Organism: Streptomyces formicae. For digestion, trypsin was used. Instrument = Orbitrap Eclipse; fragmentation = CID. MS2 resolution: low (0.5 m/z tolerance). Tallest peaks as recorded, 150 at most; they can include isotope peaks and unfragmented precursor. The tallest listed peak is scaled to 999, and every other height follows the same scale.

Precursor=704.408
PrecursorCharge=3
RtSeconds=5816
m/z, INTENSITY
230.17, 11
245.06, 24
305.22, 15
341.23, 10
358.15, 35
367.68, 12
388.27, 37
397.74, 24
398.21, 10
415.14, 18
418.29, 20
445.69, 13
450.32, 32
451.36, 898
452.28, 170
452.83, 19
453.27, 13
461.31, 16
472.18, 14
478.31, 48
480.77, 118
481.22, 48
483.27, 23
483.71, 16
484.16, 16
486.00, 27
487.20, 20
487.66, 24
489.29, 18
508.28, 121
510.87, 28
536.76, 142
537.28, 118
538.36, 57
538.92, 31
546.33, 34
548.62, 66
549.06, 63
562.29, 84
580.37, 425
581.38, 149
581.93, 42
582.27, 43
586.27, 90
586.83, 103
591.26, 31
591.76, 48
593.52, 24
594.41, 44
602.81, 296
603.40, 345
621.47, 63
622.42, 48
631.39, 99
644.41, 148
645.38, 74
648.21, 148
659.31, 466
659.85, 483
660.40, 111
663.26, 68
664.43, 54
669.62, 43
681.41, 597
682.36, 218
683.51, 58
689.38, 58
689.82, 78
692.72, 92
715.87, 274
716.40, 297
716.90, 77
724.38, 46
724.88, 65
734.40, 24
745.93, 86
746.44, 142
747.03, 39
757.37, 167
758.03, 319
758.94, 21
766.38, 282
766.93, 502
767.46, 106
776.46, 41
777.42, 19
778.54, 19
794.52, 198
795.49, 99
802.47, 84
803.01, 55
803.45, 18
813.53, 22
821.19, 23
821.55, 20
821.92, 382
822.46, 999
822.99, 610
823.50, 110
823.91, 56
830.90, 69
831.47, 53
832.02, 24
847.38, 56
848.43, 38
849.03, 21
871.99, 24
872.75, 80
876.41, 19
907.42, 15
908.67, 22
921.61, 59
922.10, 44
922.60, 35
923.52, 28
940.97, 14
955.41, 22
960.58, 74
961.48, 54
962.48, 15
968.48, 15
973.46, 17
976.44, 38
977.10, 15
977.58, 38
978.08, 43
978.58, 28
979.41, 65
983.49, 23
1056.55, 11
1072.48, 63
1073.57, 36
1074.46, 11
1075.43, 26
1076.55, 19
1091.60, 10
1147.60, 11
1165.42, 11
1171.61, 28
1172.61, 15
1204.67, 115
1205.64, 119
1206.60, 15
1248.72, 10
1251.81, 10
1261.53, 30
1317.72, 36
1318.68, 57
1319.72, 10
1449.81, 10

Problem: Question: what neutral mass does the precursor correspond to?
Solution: (m/z − 1.00728) × 3 = 2110.202 Da.

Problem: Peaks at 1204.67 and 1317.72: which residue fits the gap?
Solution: The residue matching the gap of 113.05 is leucine or isoleucine (L/I), residue mass 113.08.

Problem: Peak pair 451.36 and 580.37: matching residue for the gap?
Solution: The spacing comes out at 129.01. That corresponds to glutamate (E), residue mass 129.04.

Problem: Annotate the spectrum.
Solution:
y1: 451.36
y2: 580.37
y3: 681.41
y4: 794.52
b1: 418.29
b6: 960.58
b6 2+: 480.77
b8: 1204.67
b8 2+: 602.81
b9: 1317.72
b9 2+: 659.85
b10 2+: 715.87
b11 2+: 766.93
y2-H2O: 562.29
y4-H2O: 776.46
b11-H2O 2+: 757.37
b12-H2O 2+: 821.92
y1 13C: 452.28
y2 13C: 581.38
y3 13C: 682.36
y4-H2O 13C: 777.42
y4 13C: 795.49
b6 13C: 961.48

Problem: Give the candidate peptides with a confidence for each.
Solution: (+304.21)-LDLSNIDEIITEK(+304.21)
Probability: 0.99
Other contenders: n/a